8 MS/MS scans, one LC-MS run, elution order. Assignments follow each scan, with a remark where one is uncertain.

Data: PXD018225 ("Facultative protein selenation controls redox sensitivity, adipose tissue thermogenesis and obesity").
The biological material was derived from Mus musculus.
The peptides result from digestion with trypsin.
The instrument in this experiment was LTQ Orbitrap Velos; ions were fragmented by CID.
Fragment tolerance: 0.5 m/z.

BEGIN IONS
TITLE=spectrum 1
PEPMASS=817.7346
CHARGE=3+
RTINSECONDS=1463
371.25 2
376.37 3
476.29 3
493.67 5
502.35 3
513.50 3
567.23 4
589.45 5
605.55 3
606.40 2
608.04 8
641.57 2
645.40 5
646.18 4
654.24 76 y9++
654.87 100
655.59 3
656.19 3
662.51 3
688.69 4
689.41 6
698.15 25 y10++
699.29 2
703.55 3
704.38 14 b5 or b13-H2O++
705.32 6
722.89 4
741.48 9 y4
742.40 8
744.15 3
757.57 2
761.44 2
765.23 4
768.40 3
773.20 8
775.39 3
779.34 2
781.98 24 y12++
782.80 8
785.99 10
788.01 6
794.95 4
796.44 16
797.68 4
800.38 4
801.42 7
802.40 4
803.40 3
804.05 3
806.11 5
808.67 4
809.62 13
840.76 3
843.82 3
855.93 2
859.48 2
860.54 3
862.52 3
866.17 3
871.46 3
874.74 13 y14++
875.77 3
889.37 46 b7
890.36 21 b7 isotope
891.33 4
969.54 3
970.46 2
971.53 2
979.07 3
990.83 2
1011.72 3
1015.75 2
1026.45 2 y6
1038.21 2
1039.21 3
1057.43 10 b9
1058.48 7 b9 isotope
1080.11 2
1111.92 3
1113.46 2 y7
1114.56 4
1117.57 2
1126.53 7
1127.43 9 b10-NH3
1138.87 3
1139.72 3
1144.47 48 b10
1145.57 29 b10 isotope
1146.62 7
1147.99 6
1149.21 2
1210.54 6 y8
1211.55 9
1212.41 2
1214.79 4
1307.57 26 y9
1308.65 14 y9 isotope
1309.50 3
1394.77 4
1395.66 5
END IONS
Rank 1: (tmt)-SNASDGQPASPPSGC(nem)PMHK(tmt) (high)
Mods: a TMT 6/10/11-plex tag on the N-terminus, N-ethylmaleimide on C15 and a TMT 6/10/11-plex tag on K19
Monoisotopic mass: 2450.1724 Da
Source protein: Holocytochrome c-type synthase (Hccs, P53702)

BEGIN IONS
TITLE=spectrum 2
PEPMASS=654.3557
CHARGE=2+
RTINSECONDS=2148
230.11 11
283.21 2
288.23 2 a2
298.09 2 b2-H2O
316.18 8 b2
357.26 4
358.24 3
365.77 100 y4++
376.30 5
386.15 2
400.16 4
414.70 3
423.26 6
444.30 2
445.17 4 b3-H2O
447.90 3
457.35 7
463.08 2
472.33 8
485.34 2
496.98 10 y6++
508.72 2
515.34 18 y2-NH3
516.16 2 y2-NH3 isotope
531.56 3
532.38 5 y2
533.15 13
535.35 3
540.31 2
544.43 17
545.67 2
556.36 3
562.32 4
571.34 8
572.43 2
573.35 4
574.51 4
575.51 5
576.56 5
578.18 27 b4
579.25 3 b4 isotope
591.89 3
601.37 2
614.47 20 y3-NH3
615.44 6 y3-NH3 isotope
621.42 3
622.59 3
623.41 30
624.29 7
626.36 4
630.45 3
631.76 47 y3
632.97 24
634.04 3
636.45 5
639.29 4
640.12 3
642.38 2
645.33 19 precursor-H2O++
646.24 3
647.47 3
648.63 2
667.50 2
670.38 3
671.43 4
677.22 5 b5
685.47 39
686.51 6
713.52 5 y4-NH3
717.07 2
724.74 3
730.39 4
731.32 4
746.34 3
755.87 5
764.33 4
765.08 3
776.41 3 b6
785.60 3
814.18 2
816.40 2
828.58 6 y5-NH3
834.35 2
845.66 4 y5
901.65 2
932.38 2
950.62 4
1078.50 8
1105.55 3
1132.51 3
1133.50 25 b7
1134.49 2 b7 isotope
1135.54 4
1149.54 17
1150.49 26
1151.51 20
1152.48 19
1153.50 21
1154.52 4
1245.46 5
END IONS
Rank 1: C(nem)SFDVVK(tmt)R (high)
Mods: N-ethylmaleimide on C1 and a TMT 6/10/11-plex tag on K7
Monoisotopic mass: 1306.6906 Da
Source protein: Coatomer subunit gamma-1 (Copg1, Q9QZE5)

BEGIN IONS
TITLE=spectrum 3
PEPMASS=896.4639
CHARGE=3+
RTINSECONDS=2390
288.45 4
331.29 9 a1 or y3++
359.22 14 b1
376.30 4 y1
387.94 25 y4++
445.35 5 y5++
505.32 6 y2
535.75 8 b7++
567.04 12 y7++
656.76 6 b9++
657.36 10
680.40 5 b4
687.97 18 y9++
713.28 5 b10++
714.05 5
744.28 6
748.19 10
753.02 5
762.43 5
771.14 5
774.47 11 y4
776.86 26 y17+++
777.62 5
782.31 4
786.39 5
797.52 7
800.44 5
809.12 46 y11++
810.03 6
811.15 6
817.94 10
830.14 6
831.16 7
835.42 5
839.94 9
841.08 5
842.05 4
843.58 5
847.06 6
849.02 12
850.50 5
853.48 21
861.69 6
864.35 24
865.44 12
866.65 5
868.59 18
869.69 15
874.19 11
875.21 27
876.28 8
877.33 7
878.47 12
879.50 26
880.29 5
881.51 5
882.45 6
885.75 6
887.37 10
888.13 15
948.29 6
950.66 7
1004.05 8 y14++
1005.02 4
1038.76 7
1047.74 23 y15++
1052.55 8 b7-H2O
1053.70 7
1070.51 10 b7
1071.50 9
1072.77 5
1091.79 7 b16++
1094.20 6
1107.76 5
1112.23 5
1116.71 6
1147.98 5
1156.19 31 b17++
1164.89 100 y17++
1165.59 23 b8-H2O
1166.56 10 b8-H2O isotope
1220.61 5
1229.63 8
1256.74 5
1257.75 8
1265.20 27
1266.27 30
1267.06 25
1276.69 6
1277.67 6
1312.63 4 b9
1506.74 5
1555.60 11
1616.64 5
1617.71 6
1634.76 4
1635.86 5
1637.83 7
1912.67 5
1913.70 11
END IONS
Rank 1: (tmt)-EPHSFQDLEIENEDLREK(tmt) isolated at M+1 (medium); or (tmt)-EPHSFQDLEIEN(deam)EDLREK(tmt) (very low)
Source protein: Uveal autoantigen with coiled-coil domains and ankyrin repeats (Uaca, Q8CGB3)

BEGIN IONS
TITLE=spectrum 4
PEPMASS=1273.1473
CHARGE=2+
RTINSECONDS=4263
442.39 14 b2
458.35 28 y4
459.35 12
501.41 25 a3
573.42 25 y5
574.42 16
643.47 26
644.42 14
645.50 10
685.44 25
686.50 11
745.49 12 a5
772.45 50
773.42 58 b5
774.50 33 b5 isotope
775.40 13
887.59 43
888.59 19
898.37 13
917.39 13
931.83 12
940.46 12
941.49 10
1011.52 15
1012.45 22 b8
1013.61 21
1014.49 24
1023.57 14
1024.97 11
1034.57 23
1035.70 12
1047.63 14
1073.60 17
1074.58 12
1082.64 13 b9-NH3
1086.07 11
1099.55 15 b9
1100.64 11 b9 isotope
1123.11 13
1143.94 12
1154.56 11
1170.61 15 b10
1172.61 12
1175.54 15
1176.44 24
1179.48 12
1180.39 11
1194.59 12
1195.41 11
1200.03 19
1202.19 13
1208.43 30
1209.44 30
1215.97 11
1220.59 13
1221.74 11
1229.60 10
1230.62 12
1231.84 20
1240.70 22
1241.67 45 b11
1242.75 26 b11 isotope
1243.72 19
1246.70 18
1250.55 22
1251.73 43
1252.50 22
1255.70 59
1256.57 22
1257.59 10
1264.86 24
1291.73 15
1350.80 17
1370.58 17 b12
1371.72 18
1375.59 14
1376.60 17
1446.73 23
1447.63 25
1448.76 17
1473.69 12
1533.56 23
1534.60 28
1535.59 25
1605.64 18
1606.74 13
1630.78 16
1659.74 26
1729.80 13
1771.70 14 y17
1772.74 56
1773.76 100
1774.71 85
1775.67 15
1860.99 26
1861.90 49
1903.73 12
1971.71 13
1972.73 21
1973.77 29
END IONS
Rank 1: (tmt)-VLSN(deam)EPAASAAEEEVEDDALVR isolated at M+1 (low); or (tmt)-VLSNEPAASAAEEEVEDDALVR isolated at M+2 (very low)
The extra dalton could be deamidation or an isotope peak.

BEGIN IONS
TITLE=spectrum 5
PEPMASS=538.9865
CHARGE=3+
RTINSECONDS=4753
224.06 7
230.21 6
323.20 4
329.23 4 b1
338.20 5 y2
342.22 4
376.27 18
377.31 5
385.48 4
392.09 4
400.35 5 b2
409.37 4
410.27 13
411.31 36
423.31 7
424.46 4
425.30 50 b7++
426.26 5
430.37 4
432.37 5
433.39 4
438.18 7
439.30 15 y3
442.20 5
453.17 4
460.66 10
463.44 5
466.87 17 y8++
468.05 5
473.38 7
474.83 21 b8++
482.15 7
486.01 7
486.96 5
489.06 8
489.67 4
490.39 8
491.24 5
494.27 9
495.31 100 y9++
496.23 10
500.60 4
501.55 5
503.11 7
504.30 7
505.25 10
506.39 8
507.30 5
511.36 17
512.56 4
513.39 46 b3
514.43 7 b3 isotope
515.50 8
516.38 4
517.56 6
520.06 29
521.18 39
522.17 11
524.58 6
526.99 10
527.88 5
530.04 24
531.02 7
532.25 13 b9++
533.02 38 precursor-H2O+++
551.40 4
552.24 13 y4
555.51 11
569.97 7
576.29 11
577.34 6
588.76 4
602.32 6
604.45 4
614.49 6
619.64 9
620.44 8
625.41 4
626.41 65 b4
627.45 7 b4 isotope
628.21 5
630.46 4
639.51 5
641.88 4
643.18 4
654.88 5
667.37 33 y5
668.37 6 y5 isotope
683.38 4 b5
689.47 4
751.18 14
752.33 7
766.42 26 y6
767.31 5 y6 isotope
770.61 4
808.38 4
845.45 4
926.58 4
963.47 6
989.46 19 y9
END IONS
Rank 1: (tmt)-VALIGS(-h2o)PVDLTYR (fairly high)
Mods: a TMT 6/10/11-plex tag on the N-terminus and dehydration on S6
Monoisotopic mass: 1613.9344 Da
Source protein: NADH-ubiquinone oxidoreductase 75 kDa subunit, mitochondrial (Ndufs1, Q91VD9)

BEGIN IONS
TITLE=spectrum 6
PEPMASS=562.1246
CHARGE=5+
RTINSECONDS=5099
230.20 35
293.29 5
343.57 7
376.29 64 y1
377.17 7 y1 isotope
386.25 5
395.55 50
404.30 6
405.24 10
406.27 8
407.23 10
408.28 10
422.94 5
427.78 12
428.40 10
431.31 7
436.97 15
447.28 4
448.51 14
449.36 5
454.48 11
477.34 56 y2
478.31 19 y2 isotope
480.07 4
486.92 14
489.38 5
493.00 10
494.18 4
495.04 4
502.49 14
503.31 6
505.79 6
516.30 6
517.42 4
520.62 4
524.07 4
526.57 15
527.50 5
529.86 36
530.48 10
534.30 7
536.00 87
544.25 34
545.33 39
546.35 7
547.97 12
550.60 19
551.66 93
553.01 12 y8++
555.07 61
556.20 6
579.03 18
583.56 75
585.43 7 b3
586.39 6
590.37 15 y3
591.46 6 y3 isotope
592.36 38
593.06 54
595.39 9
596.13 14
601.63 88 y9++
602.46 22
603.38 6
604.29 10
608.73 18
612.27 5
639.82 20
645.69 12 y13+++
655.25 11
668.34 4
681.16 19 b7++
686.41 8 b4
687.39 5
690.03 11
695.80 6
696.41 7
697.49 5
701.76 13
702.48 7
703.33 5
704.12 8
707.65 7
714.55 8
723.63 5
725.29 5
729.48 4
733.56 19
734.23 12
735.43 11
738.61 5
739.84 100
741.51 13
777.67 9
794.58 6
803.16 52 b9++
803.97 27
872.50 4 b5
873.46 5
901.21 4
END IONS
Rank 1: (tmt)-NLQTWMK(tmt)DEPVSTNLLTK(tmt) isolated at M+1 (high)
Mods: a TMT 6/10/11-plex tag on the N-terminus, a TMT 6/10/11-plex tag on K7 and a TMT 6/10/11-plex tag on K18
Monoisotopic mass: 2804.5715 Da

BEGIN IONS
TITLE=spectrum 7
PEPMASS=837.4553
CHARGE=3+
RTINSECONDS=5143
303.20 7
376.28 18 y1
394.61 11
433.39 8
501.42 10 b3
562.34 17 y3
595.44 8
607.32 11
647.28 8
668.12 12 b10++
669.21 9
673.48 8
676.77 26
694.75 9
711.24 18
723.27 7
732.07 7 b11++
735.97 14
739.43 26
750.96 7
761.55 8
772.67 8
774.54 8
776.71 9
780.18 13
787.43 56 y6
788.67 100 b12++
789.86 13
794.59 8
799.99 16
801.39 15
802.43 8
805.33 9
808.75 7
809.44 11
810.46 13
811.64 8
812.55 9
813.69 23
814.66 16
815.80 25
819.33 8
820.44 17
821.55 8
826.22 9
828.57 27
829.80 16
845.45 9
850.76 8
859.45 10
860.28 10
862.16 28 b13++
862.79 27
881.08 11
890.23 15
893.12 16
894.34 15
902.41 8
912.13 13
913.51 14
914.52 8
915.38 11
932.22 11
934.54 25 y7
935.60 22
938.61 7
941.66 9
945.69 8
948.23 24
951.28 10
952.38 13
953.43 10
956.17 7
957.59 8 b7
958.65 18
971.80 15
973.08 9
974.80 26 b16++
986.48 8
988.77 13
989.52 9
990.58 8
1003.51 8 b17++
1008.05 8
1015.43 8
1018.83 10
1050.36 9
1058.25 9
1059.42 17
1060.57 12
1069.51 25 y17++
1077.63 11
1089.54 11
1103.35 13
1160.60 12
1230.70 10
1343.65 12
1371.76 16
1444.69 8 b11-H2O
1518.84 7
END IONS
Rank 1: (tmt)-AAEQSLQTEFQIFPGAGEK(tmt) isolated at M+1 (fairly high)
Mods: a TMT 6/10/11-plex tag on the N-terminus and a TMT 6/10/11-plex tag on K19
Monoisotopic mass: 2508.3266 Da
Source protein: Collagen type V alpha 3 chain (Col5a3, Q9JLI2)

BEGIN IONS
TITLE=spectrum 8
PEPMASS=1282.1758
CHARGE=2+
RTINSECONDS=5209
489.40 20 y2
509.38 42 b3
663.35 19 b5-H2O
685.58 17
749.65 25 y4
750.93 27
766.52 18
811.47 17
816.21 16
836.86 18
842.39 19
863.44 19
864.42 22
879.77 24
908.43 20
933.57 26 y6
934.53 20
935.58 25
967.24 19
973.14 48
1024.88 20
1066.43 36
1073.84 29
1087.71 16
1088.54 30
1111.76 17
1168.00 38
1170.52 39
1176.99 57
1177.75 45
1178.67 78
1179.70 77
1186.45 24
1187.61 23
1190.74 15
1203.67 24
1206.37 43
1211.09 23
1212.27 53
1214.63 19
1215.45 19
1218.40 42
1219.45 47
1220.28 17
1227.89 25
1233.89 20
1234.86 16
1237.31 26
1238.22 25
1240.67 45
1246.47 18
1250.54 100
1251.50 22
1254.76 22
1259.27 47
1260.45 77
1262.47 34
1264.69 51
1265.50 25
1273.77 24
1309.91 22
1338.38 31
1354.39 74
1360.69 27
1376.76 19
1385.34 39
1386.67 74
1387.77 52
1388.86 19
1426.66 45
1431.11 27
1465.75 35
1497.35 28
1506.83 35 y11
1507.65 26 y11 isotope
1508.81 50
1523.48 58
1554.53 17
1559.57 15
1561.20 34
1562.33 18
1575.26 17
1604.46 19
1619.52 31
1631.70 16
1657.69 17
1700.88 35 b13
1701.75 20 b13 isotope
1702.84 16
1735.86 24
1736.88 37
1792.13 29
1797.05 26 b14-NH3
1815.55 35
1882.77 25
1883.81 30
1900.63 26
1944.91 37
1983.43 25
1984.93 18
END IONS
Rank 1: (tmt)-HAAATFC(nem)SNQPFALEMIK(tmt) isolated at M+1 (low)